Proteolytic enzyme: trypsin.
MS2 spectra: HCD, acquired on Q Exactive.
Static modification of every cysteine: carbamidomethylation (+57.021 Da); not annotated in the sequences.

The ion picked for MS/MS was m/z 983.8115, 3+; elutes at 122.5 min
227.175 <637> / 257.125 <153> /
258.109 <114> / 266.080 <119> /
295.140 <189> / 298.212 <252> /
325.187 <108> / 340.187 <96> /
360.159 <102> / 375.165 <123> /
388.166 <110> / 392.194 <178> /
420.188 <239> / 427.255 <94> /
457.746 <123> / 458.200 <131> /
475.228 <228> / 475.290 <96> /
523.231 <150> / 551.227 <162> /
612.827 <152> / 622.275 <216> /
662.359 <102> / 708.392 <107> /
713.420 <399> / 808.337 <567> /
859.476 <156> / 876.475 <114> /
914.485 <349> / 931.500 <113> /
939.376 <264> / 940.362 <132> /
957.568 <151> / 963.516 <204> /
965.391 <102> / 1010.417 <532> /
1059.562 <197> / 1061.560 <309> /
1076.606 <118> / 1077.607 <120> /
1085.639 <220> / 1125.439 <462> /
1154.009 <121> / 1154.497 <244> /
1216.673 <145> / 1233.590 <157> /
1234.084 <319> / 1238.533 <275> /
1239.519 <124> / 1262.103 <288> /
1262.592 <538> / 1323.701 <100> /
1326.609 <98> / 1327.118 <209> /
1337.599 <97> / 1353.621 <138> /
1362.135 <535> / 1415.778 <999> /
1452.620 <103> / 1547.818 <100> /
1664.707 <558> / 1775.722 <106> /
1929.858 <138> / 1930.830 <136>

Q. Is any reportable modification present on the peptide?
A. Negative.

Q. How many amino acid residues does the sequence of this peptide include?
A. Length: 26 residues.

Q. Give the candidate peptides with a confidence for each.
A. IIAEGPNLVIHQPDDVLDAMGEWCTR
Assignment confidence: almost certain, 99%
Next best: none

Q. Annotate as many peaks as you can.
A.
- 622.28: y4
- 808.34: y6
- 939.38: y7
- 1010.42: y8
- 1125.44: y9
- 1238.53: y10
- 1337.60: y11
- 1452.62: y12
- 1664.71: y14
- 1233.59: y21++
- 1262.10: y22++
- 1326.61: y23++
- 1362.14: y24++
- 227.18: b2
- 298.21: b3
- 427.26: b4
- 1775.72: y15-NH3
- 1353.62: y24-NH3++
- 258.11: internal AEG
- 325.19: internal PNL
- 1234.08: y21++ iso1
- 1327.12: y23++ iso1

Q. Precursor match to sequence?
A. Taking 983.8126 as the calculated m/z, the error equals -1.1 ppm.

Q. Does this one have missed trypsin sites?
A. No.

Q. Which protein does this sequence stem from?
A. Exonuclease domain-containing protein (NEMVEDRAFT_v1g209170, A7SA98), residues 25 to 50.

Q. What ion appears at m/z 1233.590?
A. The peak at m/z 1233.590 belongs to y21++, i.e. the last 21 residues (PNLVIHQPDDVLDAMGEWCTR), charge 2+.